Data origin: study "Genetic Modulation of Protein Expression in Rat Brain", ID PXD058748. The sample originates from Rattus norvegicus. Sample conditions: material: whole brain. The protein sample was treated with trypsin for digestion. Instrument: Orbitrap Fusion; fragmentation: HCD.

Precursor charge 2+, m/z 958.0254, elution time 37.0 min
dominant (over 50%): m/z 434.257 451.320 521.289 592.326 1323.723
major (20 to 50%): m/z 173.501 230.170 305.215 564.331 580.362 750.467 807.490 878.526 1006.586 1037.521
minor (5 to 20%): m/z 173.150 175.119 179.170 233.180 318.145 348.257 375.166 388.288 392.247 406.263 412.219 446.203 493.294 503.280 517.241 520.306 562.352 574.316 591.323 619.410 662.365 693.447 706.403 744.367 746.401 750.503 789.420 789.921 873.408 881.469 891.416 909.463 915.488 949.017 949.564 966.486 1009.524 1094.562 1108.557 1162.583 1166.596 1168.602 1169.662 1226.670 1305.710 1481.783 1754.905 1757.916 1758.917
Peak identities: 305.215 cleaved tag; 318.145 internal PGY; 375.166 internal PGYG; 406.263 a1; 434.257 b1; 446.203 internal PGYGA; 451.320 y1; 493.294 a2; 503.280 b2-H2O; 517.241 internal PGYGAA; 521.289 b2; 562.352 y2-H2O; 564.331 a3; 574.316 b3-H2O; 580.362 y2; 592.326 b3; 662.365 y11++; 693.447 y3; 746.401 b5; 750.467 y4; 807.490 y5; 878.526 y6; 881.469 a6; 909.463 b6; 949.017 precursor-H2O++; 949.564 y7; 966.486 b7; 1006.586 y8; 1009.524 a8; 1037.521 b8; 1108.557 b9; 1226.670 y10; 1305.710 y11-H2O; 1323.723 y11; 1481.783 y13
Ranking:
#1 [TMTpro]-ESAPGYGAAGGLEK[TMTpro] (0.99)
Modified residues: a TMTpro tag on the N-terminus and a TMTpro tag on K14
Precursor mass error: +1.0 ppm
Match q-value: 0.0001